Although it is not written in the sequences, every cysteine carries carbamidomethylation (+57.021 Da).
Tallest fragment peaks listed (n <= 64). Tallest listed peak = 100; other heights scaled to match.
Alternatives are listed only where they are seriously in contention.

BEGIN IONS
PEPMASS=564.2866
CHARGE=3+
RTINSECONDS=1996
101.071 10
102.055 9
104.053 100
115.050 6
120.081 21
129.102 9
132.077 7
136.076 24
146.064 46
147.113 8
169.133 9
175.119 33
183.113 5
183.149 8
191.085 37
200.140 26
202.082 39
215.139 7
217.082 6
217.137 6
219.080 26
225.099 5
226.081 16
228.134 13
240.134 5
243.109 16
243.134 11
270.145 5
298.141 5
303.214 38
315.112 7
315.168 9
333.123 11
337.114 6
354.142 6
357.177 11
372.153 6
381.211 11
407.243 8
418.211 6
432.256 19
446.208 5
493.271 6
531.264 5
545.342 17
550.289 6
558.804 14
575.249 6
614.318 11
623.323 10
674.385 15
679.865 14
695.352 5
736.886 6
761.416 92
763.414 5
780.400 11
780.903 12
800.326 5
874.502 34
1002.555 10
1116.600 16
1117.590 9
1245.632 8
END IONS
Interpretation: MSNLENQISEIEKR
Probability: 99%
Mods: none
Theoretical neutral mass: 1689.8356 Da
Mass error: +1.4 ppm
Matched intensity: 77%
Bonds covered: 13 of 13
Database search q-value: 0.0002
Precursor neutral mass: 1689.838 Da
Stretches of unproven order: none
Identified fragments:
104.053,Imm-M
761.416,y6
202.082,internal SN
303.214,y2
191.085,a2
874.502,y7
175.119,y1
219.080,b2
200.140,internal NL-28
432.256,y3
545.342,y4
1116.600,y9
243.109,internal NQ
674.385,y5
558.804,y9(2+)
679.865,y11(2+)
228.134,internal NL
780.903,y13(2+) 13C
333.123,b3
243.134,internal LE
381.211,y6(2+)
357.177,internal NLE
780.400,y13(2+)
614.318,y10-18(2+)
623.323,y10(2+)
1002.555,y8
101.071,Imm-Q
315.168,internal SNL
102.055,Imm-E
1245.632,y10
315.112,b3-18
215.139,internal LE-28
372.153,internal ENQ
418.211,a4
354.142,internal ENQ-18
550.289,y9-17(2+)
217.082,internal SE
575.249,b5
493.271,y8-17(2+)
736.886,y12(2+)
446.208,b4
800.326,b7-17

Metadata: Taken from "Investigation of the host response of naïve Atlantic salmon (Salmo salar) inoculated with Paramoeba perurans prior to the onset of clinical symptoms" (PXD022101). Sample source (organism): Salmo salar. Recorded for this sample: material: blood serum. The protein sample was treated with trypsin for digestion. Instrument used: Q Exactive. Fragmentation used: HCD.